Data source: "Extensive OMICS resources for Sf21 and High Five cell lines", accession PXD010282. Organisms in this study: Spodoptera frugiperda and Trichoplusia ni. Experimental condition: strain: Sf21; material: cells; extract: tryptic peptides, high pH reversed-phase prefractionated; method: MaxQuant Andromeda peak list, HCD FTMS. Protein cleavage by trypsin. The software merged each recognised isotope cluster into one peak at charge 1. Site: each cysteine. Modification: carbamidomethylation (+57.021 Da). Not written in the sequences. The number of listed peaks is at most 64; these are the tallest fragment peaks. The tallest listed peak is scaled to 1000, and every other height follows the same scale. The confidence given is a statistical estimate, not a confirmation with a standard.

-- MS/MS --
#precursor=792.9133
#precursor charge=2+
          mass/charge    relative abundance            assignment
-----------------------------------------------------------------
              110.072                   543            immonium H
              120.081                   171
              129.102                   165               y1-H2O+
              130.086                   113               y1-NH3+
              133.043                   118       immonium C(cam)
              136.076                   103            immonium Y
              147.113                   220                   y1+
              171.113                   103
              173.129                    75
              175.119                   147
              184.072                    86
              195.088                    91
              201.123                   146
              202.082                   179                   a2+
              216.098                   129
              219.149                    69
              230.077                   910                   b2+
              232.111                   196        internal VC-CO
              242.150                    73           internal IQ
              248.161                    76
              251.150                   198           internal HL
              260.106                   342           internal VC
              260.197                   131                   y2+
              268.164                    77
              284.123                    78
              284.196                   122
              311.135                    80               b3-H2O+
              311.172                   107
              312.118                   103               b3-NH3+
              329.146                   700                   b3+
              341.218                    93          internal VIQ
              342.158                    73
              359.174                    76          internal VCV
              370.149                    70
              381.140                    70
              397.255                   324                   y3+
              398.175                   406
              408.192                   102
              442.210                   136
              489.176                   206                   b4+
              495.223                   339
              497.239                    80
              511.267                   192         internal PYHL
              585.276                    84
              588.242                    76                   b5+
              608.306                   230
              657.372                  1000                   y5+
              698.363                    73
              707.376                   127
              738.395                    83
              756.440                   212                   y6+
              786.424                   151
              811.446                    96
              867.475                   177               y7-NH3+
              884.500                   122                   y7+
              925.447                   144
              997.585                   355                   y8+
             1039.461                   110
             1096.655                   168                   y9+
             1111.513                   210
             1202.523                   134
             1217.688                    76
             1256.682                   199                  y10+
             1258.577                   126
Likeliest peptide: NDVCVIQVPYHLK
Probability correct: 0.99
Other contenders: none
Modifications: only the fixed ones
Precursor mass error: -0.6 ppm
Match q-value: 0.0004
Taxon: Spodoptera frugiperda
Order not shown by the fragments: N1-D2, P9-Y10